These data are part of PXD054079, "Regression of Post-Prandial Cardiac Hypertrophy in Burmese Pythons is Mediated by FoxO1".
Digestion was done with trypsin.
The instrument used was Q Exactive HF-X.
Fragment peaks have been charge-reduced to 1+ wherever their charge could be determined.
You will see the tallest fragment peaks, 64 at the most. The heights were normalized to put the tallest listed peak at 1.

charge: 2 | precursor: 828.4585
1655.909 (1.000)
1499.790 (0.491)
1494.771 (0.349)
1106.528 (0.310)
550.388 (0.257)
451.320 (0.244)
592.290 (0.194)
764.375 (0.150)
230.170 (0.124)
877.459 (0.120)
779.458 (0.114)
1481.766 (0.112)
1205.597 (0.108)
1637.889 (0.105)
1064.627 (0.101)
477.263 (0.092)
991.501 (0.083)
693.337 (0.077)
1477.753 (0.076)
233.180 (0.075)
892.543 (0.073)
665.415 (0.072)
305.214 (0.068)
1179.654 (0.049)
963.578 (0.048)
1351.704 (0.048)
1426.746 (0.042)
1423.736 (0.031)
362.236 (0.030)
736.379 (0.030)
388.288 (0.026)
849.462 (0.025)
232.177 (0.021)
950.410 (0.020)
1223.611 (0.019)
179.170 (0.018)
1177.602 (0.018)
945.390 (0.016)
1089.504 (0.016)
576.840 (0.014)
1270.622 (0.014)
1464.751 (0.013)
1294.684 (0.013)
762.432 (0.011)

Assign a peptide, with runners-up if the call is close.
{"(tmtpro)-GDDTALNDVK(tmtpro)": 0.99}

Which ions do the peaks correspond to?
whole tag	305.214
b1	362.236
y1	451.320
b2	477.263
y2	550.388
b3	592.290
y3	665.415
b4	693.337
a5	736.379
y4-NH3	762.432
b5	764.375
y4	779.458
a6	849.462
b6	877.459
y5	892.543
y6	963.578
b7	991.501
y7	1064.627
b8-NH3	1089.504
b8	1106.528
a9	1177.602
y8	1179.654
b9	1205.597
y9	1294.684
parent	1655.909

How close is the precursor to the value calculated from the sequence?
The error is +0.1 ppm relative to the theoretical m/z of 828.4584.